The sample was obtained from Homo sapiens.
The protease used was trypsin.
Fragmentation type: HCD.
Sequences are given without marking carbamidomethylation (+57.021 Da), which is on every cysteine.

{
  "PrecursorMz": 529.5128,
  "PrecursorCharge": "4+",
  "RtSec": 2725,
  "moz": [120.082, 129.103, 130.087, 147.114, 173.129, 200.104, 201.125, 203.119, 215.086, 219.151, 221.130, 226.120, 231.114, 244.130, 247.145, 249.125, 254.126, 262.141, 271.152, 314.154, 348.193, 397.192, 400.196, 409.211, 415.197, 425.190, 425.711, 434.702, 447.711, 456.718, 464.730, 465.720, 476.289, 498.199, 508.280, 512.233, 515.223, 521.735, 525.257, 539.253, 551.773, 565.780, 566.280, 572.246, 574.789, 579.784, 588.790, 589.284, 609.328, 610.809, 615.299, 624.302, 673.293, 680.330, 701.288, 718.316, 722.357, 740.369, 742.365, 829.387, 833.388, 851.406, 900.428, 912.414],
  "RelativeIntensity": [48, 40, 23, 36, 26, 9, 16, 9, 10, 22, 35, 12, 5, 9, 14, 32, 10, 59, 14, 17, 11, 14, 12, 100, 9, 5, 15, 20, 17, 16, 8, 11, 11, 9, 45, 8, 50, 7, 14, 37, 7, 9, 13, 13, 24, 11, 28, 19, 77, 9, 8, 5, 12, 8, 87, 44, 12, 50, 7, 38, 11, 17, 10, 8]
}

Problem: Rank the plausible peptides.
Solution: NREDGEKTFVAQMTVFDK
Confidence: 0.99

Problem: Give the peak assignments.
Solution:
ion	m/z
imm F	120.082
y1-18	129.103
y1-17	130.087
y1	147.114
internal TV-28	173.129
internal AQ	200.104
internal TV	201.125
internal FV-28	219.151
internal TF-28	221.130
internal TF-18	231.114
y2-18	244.130
internal FV	247.145
internal TF	249.125
b2-17	254.126
y2	262.141
b2	271.152
internal TFV	348.193
b3	400.196
y3	409.211
b7^2	415.197
y7-18^2	425.711
b8-18^2	456.718
b8^2	465.720
internal KTFV	476.289
b4-17	498.199
y4	508.280
b4	515.223
precursor-17^4	525.257
b9^2	539.253
b5	572.246
b10-18^2	579.784
b10^2	588.790
y5	609.328
b11-18^2	615.299
b11^2	624.302
a6	673.293
b6	701.288
y6-18	722.357
y6	740.369
b7	829.387
y7-17	851.406
b8-18	912.414

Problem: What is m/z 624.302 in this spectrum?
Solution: That peak, m/z 624.302, is b11^2: the first 11 residues (NREDGEKTFVA), charge 2+.

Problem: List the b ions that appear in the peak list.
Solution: b2, b3, b4, b5, b6, b7, b8, b9, b10 and b11.

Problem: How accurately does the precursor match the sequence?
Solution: Error in ppm: +5.6 (calculated m/z 529.5098).

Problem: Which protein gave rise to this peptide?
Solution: Polycomb protein SUZ12 (SUZ12, Q15022), residues 287 to 304.